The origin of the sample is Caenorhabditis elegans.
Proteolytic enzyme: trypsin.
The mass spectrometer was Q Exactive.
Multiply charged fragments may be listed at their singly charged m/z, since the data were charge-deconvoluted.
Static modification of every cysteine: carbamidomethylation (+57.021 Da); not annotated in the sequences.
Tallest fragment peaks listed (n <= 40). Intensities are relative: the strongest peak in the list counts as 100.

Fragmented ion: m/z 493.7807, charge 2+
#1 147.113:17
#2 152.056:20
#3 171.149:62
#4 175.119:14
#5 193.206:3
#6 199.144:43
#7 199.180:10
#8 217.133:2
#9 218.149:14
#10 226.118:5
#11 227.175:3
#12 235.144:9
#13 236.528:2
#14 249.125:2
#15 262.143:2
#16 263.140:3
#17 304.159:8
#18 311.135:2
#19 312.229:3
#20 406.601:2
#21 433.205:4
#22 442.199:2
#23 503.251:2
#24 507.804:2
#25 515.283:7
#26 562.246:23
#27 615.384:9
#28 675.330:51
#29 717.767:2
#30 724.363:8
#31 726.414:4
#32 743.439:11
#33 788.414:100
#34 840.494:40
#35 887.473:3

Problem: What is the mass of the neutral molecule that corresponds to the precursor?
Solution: From (m/z − 1.00728) × 2 we get 985.547 Da.

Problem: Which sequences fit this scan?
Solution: VVILEEER, 99%

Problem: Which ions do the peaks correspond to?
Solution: 175.119 y1 +R, 304.159 y2 +E, 433.205 y3 +E, 562.246 y4 +E, 675.330 y5 +L, 788.414 y6 +I, 199.144 b2 +VV, 312.229 b3 +I, 171.149 a2, 199.180 int. IL-CO, 227.175 int. IL

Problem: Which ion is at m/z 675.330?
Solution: The ion observed at m/z 675.330 is y5. It represents the last 5 residues (LEEER), charge 1+.

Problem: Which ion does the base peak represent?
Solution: m/z 788.414 is assigned as y6, that is, the last 6 residues (ILEEER), charge 1+.